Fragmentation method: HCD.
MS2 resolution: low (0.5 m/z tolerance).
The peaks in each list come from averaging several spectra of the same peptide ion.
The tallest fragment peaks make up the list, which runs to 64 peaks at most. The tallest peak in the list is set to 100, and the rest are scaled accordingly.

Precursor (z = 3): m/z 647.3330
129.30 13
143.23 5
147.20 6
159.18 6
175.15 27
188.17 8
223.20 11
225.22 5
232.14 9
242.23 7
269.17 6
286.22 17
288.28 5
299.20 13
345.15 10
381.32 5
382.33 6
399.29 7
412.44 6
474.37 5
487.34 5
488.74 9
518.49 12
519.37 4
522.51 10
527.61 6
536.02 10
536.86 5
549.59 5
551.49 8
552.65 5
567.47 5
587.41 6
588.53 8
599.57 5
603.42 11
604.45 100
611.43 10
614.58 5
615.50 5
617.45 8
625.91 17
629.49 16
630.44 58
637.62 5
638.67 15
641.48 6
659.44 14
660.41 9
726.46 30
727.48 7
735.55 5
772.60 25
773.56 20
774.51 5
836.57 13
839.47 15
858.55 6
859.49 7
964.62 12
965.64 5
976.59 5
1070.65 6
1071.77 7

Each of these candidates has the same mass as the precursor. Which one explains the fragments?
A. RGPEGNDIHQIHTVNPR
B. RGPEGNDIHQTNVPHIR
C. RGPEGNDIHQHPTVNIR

It is B, RGPEGNDIHQTNVPHIR.

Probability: 99%
Annotation:
m/z 175.15: y1
m/z 288.28: y2
m/z 522.51: y4
m/z 735.55: y6
m/z 836.57: y7
m/z 964.62: y8
m/z 551.49: y9++
m/z 611.43: b6
m/z 726.46: b7
m/z 839.47: b8
m/z 976.59: b9
m/z 488.74: b9++
m/z 604.45: y5-NH3
m/z 129.30: a1
m/z 603.42: b11++ or y5-H2O
m/z 727.48: b7 isotope
m/z 965.64: y8 isotope